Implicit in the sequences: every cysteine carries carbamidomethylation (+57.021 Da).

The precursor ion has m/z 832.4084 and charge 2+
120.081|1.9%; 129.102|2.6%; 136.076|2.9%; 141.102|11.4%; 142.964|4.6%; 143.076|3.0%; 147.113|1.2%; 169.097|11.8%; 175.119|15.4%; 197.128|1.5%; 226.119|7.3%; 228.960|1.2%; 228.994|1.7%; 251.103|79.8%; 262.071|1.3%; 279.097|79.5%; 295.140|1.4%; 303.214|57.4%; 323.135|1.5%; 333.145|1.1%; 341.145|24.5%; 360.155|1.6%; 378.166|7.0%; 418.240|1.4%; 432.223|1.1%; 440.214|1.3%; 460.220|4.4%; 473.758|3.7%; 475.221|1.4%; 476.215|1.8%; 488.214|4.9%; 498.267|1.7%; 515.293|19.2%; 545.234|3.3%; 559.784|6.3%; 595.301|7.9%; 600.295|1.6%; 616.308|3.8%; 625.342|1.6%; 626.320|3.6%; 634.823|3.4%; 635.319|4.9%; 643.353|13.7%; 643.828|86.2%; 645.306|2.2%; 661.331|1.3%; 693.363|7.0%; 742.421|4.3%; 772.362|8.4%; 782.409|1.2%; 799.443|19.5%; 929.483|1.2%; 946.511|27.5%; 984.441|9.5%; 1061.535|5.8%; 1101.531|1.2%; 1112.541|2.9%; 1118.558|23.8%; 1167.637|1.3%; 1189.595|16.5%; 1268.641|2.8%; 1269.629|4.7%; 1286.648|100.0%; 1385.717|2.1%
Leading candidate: DYVPAGDFGVQPDKR
How sure: high, 99%
Alternatives: none close
PTMs: none | Calculated monoisotopic mass: 1662.8002 Da | Precursor error: +1.2 ppm | Backbone bonds with an ion: 13 of 14 | Neutral mass: 1662.802 Da | Stretches of unproven order: D1-Y2
Matched peaks: [(1286.648, "y12"), (643.828, "y12^2"), (251.103, "a2"), (279.097, "b2"), (303.214, "y2"), (946.511, "y8"), (341.145, "int. QPD"), (1118.558, "y10"), (799.443, "y7"), (515.293, "y4"), (1189.595, "y11"), (175.119, "y1"), (643.353, "y5"), (169.097, "int. PA"), (141.102, "int. PA-CO"), (595.301, "y11^2"), (226.119, "int. QP"), (378.166, "b3"), (693.363, "y13^2"), (559.784, "y10^2"), (1061.535, "y9"), (488.214, "int. PAGDF"), (635.319, "y12-NH3^2"), (1269.629, "y12-NH3"), (742.421, "y6"), (473.758, "y8^2"), (626.320, "y5-NH3"), (634.823, "y12-H2O^2"), (545.234, "int. PAGDFG"), (136.076, "imm. Y"), (1268.641, "y12-H2O"), (1385.717, "y13"), (120.081, "imm. F"), (498.267, "y4-NH3"), (625.342, "y5-H2O"), (360.155, "b3-H2O"), (197.128, "int. VP"), (475.221, "b4"), (418.240, "y3"), (440.214, "int. VQPD"), (1101.531, "y10-NH3"), (929.483, "y8-NH3"), (782.409, "y7-NH3"), (432.223, "int. FGVQ")]

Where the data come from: Experimental condition: organism: Metallosphaera javensis; material: whole cells; treatment: none (host monoculture). The digestion used trypsin. These are HCD spectra acquired on Orbitrap Exploris 480.